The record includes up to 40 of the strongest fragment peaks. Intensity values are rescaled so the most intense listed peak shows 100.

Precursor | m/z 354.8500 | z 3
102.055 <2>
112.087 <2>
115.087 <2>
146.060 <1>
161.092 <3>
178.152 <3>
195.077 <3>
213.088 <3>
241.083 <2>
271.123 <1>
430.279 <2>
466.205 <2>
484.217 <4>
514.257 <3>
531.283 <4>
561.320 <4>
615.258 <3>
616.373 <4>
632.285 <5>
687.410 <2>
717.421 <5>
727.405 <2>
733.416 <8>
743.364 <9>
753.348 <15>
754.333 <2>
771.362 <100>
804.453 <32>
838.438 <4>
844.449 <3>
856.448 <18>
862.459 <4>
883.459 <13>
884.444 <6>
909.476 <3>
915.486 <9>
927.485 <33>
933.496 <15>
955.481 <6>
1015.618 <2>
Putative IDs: {"EESRMRIAA": 0.99}
PTMs: none | Elemental formula: C42H75N15O15S | Monoisotopic mass: 1061.5288 Da | Mass error: -0.6 ppm | Share of listed intensity explained: 58% | Backbone bonds with an ion: 6 of 8 | Protein match: CCR4-NOT transcription complex subunit 1 (CNOT1, A5YKK6) | Protein positions: 1433-1441
Fragment annotation: b6-H2O = 771.362, y7 = 804.453, y8 = 933.496, y8-H2O = 915.486, b8-H2O = 955.481, b7-H2O = 884.444, y6 = 717.421, y5 = 561.320, b4-H2O = 484.217, int(SRMR) = 531.283, b5-H2O = 615.258, y2 = 161.092, y4 = 430.279, a1 = 102.055, b2-H2O = 241.083, imm(R-NH3) = 112.087

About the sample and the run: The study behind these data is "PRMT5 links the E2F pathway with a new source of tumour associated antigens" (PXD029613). This one is from Homo sapiens. Conditions of this sample: strain: HCT116; material: colon cancer cells. Undigested sample; no protease applied. What were the spectra measured on? Orbitrap Fusion Lumos.